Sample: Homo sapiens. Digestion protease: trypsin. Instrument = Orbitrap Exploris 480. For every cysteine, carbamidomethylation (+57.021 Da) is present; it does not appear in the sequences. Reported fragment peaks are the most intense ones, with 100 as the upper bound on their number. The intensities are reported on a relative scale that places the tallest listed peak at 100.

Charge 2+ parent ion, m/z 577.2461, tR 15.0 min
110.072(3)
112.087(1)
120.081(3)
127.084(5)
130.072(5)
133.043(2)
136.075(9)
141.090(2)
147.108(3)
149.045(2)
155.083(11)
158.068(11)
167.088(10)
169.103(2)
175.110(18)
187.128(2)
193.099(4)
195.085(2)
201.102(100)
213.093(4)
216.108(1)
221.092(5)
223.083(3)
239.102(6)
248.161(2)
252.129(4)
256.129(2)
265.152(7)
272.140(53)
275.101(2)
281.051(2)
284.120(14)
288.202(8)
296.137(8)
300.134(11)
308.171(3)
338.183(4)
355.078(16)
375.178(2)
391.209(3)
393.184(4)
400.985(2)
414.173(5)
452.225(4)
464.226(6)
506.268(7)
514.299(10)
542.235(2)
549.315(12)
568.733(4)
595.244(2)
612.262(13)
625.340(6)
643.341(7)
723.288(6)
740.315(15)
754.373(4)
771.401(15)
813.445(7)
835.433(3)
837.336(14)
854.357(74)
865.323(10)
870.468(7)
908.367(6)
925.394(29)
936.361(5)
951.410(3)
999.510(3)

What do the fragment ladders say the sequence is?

With a charge of 2+, the precursor at m/z 577.2461 amounts to 1152.478 Da as a neutral molecule.

y series (read from the C-terminus; start 19.018, water plus a proton):
y2 338.183: +319.165 = a gap that may be R + Y (this step gives no order)
y3 452.225: +114.042 = N
y5 740.315: +288.090 = a gap that may be C(+57.02) + Q (this step gives no order)
y6 854.357: +114.042 = N
y7 925.394: +71.037 = A
From the final y ion to the full peptide (MH+): 228.09 = a gap that may be M + P, or N + N (this step gives no order)

b fragments, read from the N-terminus, starting with one proton (1.007):
b? 300.134: +299.127 = a gap (residues unknown)
b? 414.173: +114.039 = N
b? 542.235: +128.062 = Q

Given the precursor mass, the b ion at 542.235 and the y ion at 452.225 break bonds that are 160.03 apart: C(+57.02)

So far the sequence reads [228.09]ANQCN[319.165], with masses in place of the unread parts.

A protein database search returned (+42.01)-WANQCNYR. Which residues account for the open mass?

- (+42.01)-W: calculated 228.090, observed 228.09
- YR: calculated 319.164, observed 319.165
Peptide mass: 1152.477 Da (calculated).

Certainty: 0.90
Matched peaks: 112.087 immonium R-NH3, 133.043 immonium C(cam), 136.075 immonium Y, 201.102 a1, 272.140 a2, 300.134 b2, 338.183 y2, 414.173 b3, 452.225 y3, 542.235 b4, 568.733 parent-NH3 2+, 723.288 y5-NH3, 740.315 y5, 837.336 y6-NH3, 854.357 y6, 908.367 y7-NH3, 925.394 y7